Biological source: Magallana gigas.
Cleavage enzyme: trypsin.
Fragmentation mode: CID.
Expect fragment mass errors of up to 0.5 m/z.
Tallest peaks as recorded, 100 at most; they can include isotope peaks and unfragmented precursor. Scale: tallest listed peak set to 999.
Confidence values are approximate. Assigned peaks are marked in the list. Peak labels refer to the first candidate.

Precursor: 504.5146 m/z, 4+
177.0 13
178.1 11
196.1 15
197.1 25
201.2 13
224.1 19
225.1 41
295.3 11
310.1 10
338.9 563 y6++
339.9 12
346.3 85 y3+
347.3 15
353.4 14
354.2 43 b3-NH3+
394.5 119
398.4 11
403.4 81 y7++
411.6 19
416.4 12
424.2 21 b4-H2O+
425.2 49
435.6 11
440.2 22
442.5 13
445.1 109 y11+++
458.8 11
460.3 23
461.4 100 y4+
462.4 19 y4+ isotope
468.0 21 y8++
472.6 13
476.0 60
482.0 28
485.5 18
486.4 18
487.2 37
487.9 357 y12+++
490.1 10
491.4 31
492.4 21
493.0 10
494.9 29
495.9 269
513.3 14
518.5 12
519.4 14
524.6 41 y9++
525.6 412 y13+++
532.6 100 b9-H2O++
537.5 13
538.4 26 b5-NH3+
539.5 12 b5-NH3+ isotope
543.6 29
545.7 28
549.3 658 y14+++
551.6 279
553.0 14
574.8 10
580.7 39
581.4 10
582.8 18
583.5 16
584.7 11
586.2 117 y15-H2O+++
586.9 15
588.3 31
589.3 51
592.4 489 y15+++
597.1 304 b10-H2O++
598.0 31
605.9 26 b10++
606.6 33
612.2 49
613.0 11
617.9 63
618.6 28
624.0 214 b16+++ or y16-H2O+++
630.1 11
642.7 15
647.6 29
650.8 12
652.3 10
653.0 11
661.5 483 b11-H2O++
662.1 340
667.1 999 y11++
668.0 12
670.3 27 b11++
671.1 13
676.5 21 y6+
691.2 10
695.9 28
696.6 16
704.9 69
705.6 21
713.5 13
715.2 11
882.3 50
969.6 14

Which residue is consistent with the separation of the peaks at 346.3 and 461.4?
That is a gap of 115.1, so it matches aspartate (D) (residue mass 115.0).

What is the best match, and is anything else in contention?
QLEALQRELEESKDAQK (0.99)

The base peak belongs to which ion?
It is y11++ at m/z 667.1: the last 11 residues (RELEESKDAQK), charge 2+.